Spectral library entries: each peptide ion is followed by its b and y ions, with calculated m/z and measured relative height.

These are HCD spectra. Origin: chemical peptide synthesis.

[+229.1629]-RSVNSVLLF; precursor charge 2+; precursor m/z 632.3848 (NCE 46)
166.0863|250 y1
279.1703|120 y2
343.7110|330 b4++
386.2713|180 b1
387.2270|1000 b5++
436.7612|290 b6++
473.3033|50 b2
493.3032|70 b7++
572.3718|100 b3
686.4147|310 b4
773.4467|890 b5
872.5151|390 b6
985.5992|100 b7

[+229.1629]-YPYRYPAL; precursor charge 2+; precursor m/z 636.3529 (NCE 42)
132.1019|20 y1
203.1390|60 y2
300.1918|290 y3
393.2336|1000 b1
405.2290|380 b4++
463.2551|90 y4
486.7607|30 b5++
490.2863|70 b2
570.8056|10 b7++
619.3562|40 y5
653.3496|160 b3
782.4196|20 y6
809.4507|10 b4
879.4723|260 y7

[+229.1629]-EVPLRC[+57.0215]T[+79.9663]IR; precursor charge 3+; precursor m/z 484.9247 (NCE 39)
175.1190|310 y1
288.2030|190 y2
359.2128|190 b1
412.7632|140 b5++
458.2812|1000 b2
492.7785|30 b6++
555.3340|60 b3
668.4180|50 b4

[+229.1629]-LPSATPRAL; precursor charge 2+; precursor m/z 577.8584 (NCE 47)
132.1019|70 y1
203.1390|50 y2
343.2543|1000 b1
359.2401|30 y3
456.2929|300 y4
476.7925|40 b7++
527.3391|200 b3
557.3406|30 y5
598.3762|250 b4
628.3777|60 y6
715.4097|80 y7
812.4625|380 y8
952.5778|10 b7

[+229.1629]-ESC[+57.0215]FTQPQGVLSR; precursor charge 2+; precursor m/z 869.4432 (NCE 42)
175.1190|980 y1
262.1510|270 y2
359.2128|1000 b1
375.2350|200 y3
446.2448|440 b2
474.3035|100 y4
531.3250|230 y5
606.2755|800 b3
659.3835|40 y6
753.3439|480 b4
756.4363|530 y7
854.3916|370 b5
884.4948|100 y8
982.4501|430 b6
985.5425|120 y9
1132.6110|80 y10
1207.5615|20 b8
1264.5830|20 b9
1292.6416|50 y11
1379.6736|120 y12
1563.7675|40 b12

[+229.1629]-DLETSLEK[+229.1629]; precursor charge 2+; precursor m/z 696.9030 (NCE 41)
345.1971|1000 b1
376.2757|460 y1
458.2812|310 b2
505.3183|260 y2
587.3238|550 b3
618.4024|130 y3
688.3715|250 b4
705.4344|190 y4
775.4035|340 b5
806.4821|190 y5
888.4876|100 b6
935.5247|80 y6
1017.5302|120 b7
1048.6088|100 y7

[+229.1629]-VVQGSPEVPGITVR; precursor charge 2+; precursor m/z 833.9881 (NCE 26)
175.1190|333 y1
329.2386|1000 b1
428.3070|667 b2
556.3656|667 b3
642.3933|667 y6
700.4191|667 b5
741.4617|333 y7
926.5145|333 b7
967.5571|333 y9
1025.5829|667 b8
1111.6106|333 y11
1239.6692|333 y12
1338.7375|667 y13

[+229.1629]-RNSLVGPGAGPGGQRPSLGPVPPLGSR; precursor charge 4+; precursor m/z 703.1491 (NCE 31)
569.8301|500 b10++
626.3621|500 y6
728.7448|500 b21+++
836.4681|1000 y17++
864.9788|1000 y18++
1006.0452|500 y22++

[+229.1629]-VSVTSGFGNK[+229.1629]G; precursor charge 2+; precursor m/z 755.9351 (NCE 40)
329.2386|750 b1
416.2707|1000 b2
433.2972|330 y2
515.3391|360 b3
547.3401|160 y3
604.3616|390 y4
703.4188|150 b5
751.4300|130 y5
760.4402|210 b6
808.4515|270 y6
895.4835|260 y7
907.5087|100 b7
964.5301|60 b8
996.5312|260 y8
1078.5730|80 b9
1095.5996|130 y9
1182.6316|170 y10